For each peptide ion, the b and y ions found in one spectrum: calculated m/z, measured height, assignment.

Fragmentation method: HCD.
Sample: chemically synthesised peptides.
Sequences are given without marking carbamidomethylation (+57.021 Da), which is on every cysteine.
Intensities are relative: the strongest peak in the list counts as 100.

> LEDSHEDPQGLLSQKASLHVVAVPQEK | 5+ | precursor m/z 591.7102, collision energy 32
m/z:147.11 | i:21 | ion:y1
m/z:243.13 | i:21 | ion:b2
m/z:276.16 | i:9 | ion:y2
m/z:404.21 | i:3 | ion:y3
m/z:413.66 | i:8 | ion:b7 2+
m/z:501.27 | i:100 | ion:y4
m/z:503.79 | i:9 | ion:y9 2+
m/z:540.97 | i:3 | ion:y15 3+
m/z:554.73 | i:9 | ion:b10 2+
m/z:578.67 | i:6 | ion:y16 3+
m/z:600.34 | i:14 | ion:y5
m/z:611.27 | i:4 | ion:b11 2+
m/z:635.37 | i:12 | ion:y18 3+
m/z:639.36 | i:14 | ion:y12 2+
m/z:671.37 | i:35 | ion:y6
m/z:696.01 | i:7 | ion:b19 3+
m/z:703.41 | i:11 | ion:y13 2+
m/z:710.41 | i:17 | ion:y20 3+
m/z:748.75 | i:5 | ion:y21 3+
m/z:767.44 | i:7 | ion:y14 2+
m/z:770.44 | i:53 | ion:y7
m/z:810.96 | i:15 | ion:y15 2+
m/z:826.32 | i:15 | ion:b7
m/z:867.50 | i:10 | ion:y16 2+
m/z:869.51 | i:16 | ion:y8
m/z:1108.45 | i:8 | ion:b10

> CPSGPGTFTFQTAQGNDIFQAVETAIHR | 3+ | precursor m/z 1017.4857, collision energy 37
m/z:175.12 | i:58 | ion:y1
m/z:258.09 | i:7 | ion:b2
m/z:312.18 | i:33 | ion:y2
m/z:345.12 | i:19 | ion:b3
m/z:425.26 | i:17 | ion:y3
m/z:496.30 | i:9 | ion:y4
m/z:597.35 | i:37 | ion:y5
m/z:726.39 | i:64 | ion:y6
m/z:804.33 | i:20 | ion:b8
m/z:825.46 | i:60 | ion:y7
m/z:896.49 | i:93 | ion:y8
m/z:905.38 | i:24 | ion:b9
m/z:1024.55 | i:63 | ion:y9
m/z:1052.45 | i:10 | ion:b10
m/z:1171.62 | i:100 | ion:y10
m/z:1180.51 | i:9 | ion:b11
m/z:1284.71 | i:25 | ion:y11
m/z:1399.73 | i:8 | ion:y12
m/z:1570.80 | i:19 | ion:y14

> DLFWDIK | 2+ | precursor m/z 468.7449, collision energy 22
m/z:147.11 | i:4 | ion:y1
m/z:229.12 | i:33 | ion:b2
m/z:260.20 | i:13 | ion:y2
m/z:354.69 | i:10 | ion:y5 2+
m/z:375.22 | i:5 | ion:y3
m/z:376.19 | i:5 | ion:b3
m/z:411.23 | i:2 | ion:y6 2+
m/z:561.30 | i:29 | ion:y4
m/z:677.29 | i:4 | ion:b5
m/z:708.37 | i:100 | ion:y5
m/z:790.38 | i:1 | ion:b6
m/z:821.46 | i:2 | ion:y6

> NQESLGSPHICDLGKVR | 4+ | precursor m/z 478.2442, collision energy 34
m/z:175.12 | i:18 | ion:y1
m/z:201.64 | i:2 | ion:y3 2+
m/z:230.16 | i:7 | ion:y4 2+
m/z:243.11 | i:17 | ion:b2
m/z:274.19 | i:10 | ion:y2
m/z:286.70 | i:31 | ion:y5 2+
m/z:366.53 | i:10 | ion:y9 3+
m/z:372.15 | i:4 | ion:b3
m/z:398.89 | i:34 | ion:y10 3+
m/z:402.28 | i:7 | ion:y3
m/z:424.23 | i:7 | ion:y7 2+
m/z:427.90 | i:3 | ion:y11 3+
m/z:446.90 | i:31 | ion:y12 3+
m/z:459.18 | i:2 | ion:b4
m/z:459.30 | i:47 | ion:y4
m/z:480.77 | i:16 | ion:y8 2+
m/z:484.60 | i:7 | ion:y13 3+
m/z:513.61 | i:4 | ion:y14 3+
m/z:549.30 | i:42 | ion:y9 2+
m/z:572.39 | i:20 | ion:y5
m/z:597.82 | i:99 | ion:y10 2+
m/z:641.34 | i:9 | ion:y11 2+
m/z:669.85 | i:100 | ion:y12 2+
m/z:687.41 | i:11 | ion:y6
m/z:726.39 | i:18 | ion:y13 2+
m/z:769.91 | i:6 | ion:y14 2+
m/z:847.45 | i:35 | ion:y7
m/z:868.43 | i:11 | ion:b16 2+
m/z:960.53 | i:25 | ion:y8
m/z:1097.59 | i:7 | ion:y9
m/z:1194.64 | i:3 | ion:y10

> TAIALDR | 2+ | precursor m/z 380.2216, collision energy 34
m/z:173.09 | i:37 | ion:b2
m/z:175.12 | i:61 | ion:y1
m/z:286.18 | i:3 | ion:b3
m/z:290.15 | i:5 | ion:y2
m/z:403.23 | i:25 | ion:y3
m/z:474.27 | i:100 | ion:y4
m/z:587.35 | i:76 | ion:y5
m/z:658.39 | i:20 | ion:y6

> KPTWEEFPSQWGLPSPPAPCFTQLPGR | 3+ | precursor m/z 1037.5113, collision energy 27
m/z:175.12 | i:1 | ion:y1
m/z:226.15 | i:1 | ion:b2
m/z:232.14 | i:1 | ion:y2
m/z:327.20 | i:1 | ion:b3
m/z:329.19 | i:15 | ion:y3
m/z:442.28 | i:3 | ion:y4
m/z:513.28 | i:1 | ion:b4
m/z:538.27 | i:7 | ion:y9 2+
m/z:570.34 | i:1 | ion:y5
m/z:573.79 | i:1 | ion:y10 2+
m/z:615.79 | i:1 | ion:b10 2+
m/z:622.32 | i:2 | ion:y11 2+
m/z:642.32 | i:1 | ion:b5
m/z:670.84 | i:100 | ion:y12 2+
m/z:708.83 | i:1 | ion:b11 2+
m/z:714.36 | i:2 | ion:y13 2+
m/z:737.34 | i:11 | ion:b12 2+
m/z:762.89 | i:23 | ion:y14 2+
m/z:771.37 | i:3 | ion:b6
m/z:793.89 | i:5 | ion:b13 2+
m/z:818.45 | i:1 | ion:y7
m/z:819.43 | i:2 | ion:y15 2+
m/z:842.41 | i:1 | ion:b14 2+
m/z:847.94 | i:1 | ion:y16 2+
m/z:885.93 | i:1 | ion:b15 2+
m/z:918.44 | i:7 | ion:b7
m/z:940.98 | i:1 | ion:y17 2+
m/z:978.48 | i:1 | ion:y8
m/z:1015.49 | i:1 | ion:b8
m/z:1018.50 | i:1 | ion:b18 2+
m/z:1075.54 | i:10 | ion:y9
m/z:1097.05 | i:1 | ion:y20 2+
m/z:1102.52 | i:1 | ion:b9
m/z:1146.57 | i:1 | ion:y10
m/z:1230.58 | i:4 | ion:b10
m/z:1243.63 | i:6 | ion:y11
m/z:1340.68 | i:11 | ion:y12
m/z:1391.67 | i:1 | ion:b24 2+
m/z:1416.66 | i:2 | ion:b11
m/z:1427.71 | i:3 | ion:y13
m/z:1473.68 | i:3 | ion:b12
m/z:1524.76 | i:17 | ion:y14
m/z:1586.76 | i:12 | ion:b13
m/z:1694.87 | i:1 | ion:y16
m/z:1770.85 | i:2 | ion:b15

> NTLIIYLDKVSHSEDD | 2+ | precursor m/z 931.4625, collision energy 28
m/z:216.10 | i:64 | ion:b2
m/z:329.18 | i:99 | ion:b3
m/z:442.27 | i:100 | ion:b4
m/z:555.35 | i:24 | ion:b5
m/z:602.21 | i:25 | ion:y5
m/z:689.24 | i:32 | ion:y6
m/z:710.83 | i:11 | ion:y12 2+
m/z:718.41 | i:14 | ion:b6
m/z:742.91 | i:9 | ion:b13 2+
m/z:767.38 | i:15 | ion:y13 2+
m/z:807.43 | i:18 | ion:b14 2+
m/z:823.92 | i:24 | ion:y14 2+
m/z:864.94 | i:40 | ion:b15 2+
m/z:874.44 | i:14 | ion:y15 2+
m/z:916.40 | i:16 | ion:y8
m/z:1031.43 | i:31 | ion:y9
m/z:1144.51 | i:39 | ion:y10
m/z:1307.57 | i:51 | ion:y11
m/z:1420.66 | i:59 | ion:y12
m/z:1533.74 | i:17 | ion:y13

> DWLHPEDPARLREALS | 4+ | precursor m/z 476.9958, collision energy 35
m/z:106.05 | i:6 | ion:y1
m/z:110.07 | i:22 | ion:immonium H
m/z:219.13 | i:1 | ion:y2
m/z:276.63 | i:1 | ion:b4 2+
m/z:302.11 | i:10 | ion:b2
m/z:415.20 | i:1 | ion:b3
m/z:419.21 | i:1 | ion:y4
m/z:422.75 | i:1 | ion:y7 2+
m/z:451.91 | i:25 | ion:y12 3+
m/z:458.27 | i:1 | ion:y8 2+
m/z:497.60 | i:20 | ion:y13 3+
m/z:506.80 | i:89 | ion:y9 2+
m/z:535.29 | i:7 | ion:y14 3+
m/z:564.31 | i:9 | ion:y10 2+
m/z:575.31 | i:1 | ion:y5
m/z:597.32 | i:2 | ion:y15 3+
m/z:628.83 | i:7 | ion:y11 2+
m/z:677.36 | i:100 | ion:y12 2+
m/z:688.40 | i:1 | ion:y6
m/z:745.89 | i:4 | ion:y13 2+
m/z:778.35 | i:1 | ion:b6
m/z:802.43 | i:1 | ion:y14 2+
m/z:1012.59 | i:1 | ion:y9

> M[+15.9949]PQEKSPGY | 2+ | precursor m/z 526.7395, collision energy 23
m/z:182.08 | i:32 | ion:y1
m/z:239.10 | i:6 | ion:y2
m/z:245.10 | i:44 | ion:b2
m/z:336.16 | i:100 | ion:y3
m/z:373.15 | i:21 | ion:b3
m/z:404.70 | i:42 | ion:y7 2+
m/z:407.69 | i:22 | ion:b7 2+
m/z:423.19 | i:18 | ion:y4
m/z:436.20 | i:36 | ion:b8 2+
m/z:453.22 | i:32 | ion:y8 2+
m/z:502.20 | i:16 | ion:b4
m/z:551.28 | i:30 | ion:y5
m/z:630.29 | i:17 | ion:b5
m/z:680.33 | i:55 | ion:y6
m/z:717.32 | i:64 | ion:b6
m/z:808.38 | i:48 | ion:y7
m/z:871.40 | i:20 | ion:b8
m/z:905.44 | i:24 | ion:y8